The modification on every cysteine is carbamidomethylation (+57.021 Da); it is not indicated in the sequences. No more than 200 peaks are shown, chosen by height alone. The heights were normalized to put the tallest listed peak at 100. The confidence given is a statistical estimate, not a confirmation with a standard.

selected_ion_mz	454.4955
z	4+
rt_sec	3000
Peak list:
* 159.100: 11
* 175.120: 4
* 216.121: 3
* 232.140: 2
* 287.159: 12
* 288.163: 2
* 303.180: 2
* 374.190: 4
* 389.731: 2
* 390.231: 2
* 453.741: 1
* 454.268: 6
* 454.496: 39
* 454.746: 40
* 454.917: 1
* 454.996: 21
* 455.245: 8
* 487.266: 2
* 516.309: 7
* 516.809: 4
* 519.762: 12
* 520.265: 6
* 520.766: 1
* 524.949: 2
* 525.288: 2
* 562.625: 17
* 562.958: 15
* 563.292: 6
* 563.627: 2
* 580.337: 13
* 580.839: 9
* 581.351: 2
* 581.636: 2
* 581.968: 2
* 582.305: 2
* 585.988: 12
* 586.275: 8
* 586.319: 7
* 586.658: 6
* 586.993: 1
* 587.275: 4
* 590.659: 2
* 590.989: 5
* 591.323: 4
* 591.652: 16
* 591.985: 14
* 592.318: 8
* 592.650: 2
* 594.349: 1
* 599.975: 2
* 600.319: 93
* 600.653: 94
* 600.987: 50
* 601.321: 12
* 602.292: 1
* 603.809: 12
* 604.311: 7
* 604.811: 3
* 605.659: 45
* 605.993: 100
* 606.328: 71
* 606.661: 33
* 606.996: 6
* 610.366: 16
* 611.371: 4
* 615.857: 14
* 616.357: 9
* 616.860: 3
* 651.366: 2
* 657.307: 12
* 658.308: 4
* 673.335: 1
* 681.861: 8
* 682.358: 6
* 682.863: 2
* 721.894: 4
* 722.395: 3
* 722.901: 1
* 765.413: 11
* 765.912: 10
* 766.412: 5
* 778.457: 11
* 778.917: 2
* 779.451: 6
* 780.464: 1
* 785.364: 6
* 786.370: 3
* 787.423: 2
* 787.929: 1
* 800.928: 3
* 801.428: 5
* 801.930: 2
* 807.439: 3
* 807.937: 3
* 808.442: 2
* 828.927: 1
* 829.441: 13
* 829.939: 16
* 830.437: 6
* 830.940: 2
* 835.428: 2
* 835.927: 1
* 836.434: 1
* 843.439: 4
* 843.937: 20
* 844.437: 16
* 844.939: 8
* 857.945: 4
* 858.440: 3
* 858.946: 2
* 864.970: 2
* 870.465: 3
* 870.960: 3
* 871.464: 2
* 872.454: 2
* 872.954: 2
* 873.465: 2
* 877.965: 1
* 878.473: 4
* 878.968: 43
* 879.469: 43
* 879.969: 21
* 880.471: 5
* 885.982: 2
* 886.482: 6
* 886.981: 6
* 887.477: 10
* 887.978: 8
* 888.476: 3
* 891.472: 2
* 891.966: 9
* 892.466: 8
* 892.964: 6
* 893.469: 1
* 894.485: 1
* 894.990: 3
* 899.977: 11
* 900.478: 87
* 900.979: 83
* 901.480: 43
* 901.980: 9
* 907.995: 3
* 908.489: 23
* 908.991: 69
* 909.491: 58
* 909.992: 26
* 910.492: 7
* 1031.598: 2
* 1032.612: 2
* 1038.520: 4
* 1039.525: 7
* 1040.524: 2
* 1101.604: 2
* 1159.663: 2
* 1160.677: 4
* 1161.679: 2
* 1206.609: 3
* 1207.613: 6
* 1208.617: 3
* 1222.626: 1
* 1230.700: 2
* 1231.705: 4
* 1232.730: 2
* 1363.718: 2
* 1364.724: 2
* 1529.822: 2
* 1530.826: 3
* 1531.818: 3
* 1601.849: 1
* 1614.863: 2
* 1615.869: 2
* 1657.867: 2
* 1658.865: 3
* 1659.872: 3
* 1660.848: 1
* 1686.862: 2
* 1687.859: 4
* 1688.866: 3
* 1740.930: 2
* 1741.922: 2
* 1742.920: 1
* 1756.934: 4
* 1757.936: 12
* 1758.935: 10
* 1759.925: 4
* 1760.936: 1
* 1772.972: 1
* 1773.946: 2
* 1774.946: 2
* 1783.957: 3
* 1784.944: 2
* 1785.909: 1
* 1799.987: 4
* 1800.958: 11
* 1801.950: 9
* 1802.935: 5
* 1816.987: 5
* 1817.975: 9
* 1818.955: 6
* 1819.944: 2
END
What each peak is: y1 +R at 175.120 | y2 +G at 232.140 | y3 +A at 303.180 | y6 +DPS at 602.292 | y12 at 1222.626 | z1 +R at 159.100 | z2 +G at 216.121 | z3 +A at 287.159 | z4 +S at 374.190 | z7 +ADP at 657.307 | z8 +Q at 785.364 | z10 +RP at 1038.520 | z10^2+ at 519.762 | z12 +AP at 1206.609 | z13^2+ +R at 681.861 | z15^2+ +PP at 778.917 | z16^2+ +E at 843.439 | z16^3+ at 562.625 | c5 at 610.366 | c7 +AP at 778.457 | c7^2+ at 389.731 | c9^2+ +RP at 516.309 | c10 +Q at 1159.663 | c10^2+ at 580.337 | c11 +A at 1230.700 | c11^2+ at 615.857 | c13^2+ +DP at 721.894 | c14 +S at 1529.822 | c14^2+ at 765.413 | c15^2+ +A at 800.928 | c16 +G at 1657.867 | c16^2+ at 829.441 | z6+H at 587.275 | z8+H at 786.370 | z10+H at 1039.525 | z12+H at 1207.613 | z13+H at 1363.718 | z16+H at 1686.862 | precursor^4+ at 454.496 | precursor^3+ at 605.659 | z3 13C at 288.163 | c7^2+ 13C at 390.231 | precursor^4+ 13C at 454.746 | precursor^4+ 13C2 at 454.996 | precursor^4+ 13C3 at 455.245 | c9^2+ 13C at 516.809 | z10^2+ 13C at 520.265 | z10^2+ 13C2 at 520.766 | z16^3+ 13C at 562.958 | z16^3+ 13C2 at 563.292 | z16^3+ 13C3 at 563.627 | c10^2+ 13C at 580.839 | c5 13C at 611.371 | c11^2+ 13C at 616.357 | c11^2+ 13C2 at 616.860 | z7 13C at 658.308 | z13^2+ 13C at 682.358 | z13^2+ 13C2 at 682.863 | c13^2+ 13C at 722.395 | c13^2+ 13C2 at 722.901 | c14^2+ 13C at 765.912 | c14^2+ 13C2 at 766.412 | c15^2+ 13C at 801.428 | c15^2+ 13C2 at 801.930 | c16^2+ 13C at 829.939 | c16^2+ 13C2 at 830.437 | c16^2+ 13C3 at 830.940 | z10+H 13C at 1040.524 | z12+H 13C at 1208.617 | z13+H 13C at 1364.724 | c14 13C at 1530.826 | c14 13C2 at 1531.818 | c16 13C at 1658.865 | c16 13C2 at 1659.872
Best candidate: IEPPRAPRPQADPSAGR 0.99
Modified residues: none; Formula: C77H127N27O24; Calculated mass: 1813.9547 Da; Error: -1.0 ppm; Bond coverage: 12 of 16; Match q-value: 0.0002; Source protein: Wolframin (Wfs1, P56695); Position in protein: 38-54; Order not fixed by the main ion series: A6-P7, R8-P9, D12-P13

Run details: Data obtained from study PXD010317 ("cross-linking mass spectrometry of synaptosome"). Material from Mus musculus was analysed. The sample: run type: fraction series; strain: C57BL/6; material: hippocampus; extract: synaptosome fraction; treatment: DSSO cross-linking; fraction: SCX fraction 18. The sample was digested using trypsin. Instrument: LTQ Orbitrap Elite (fragmentation by ETD).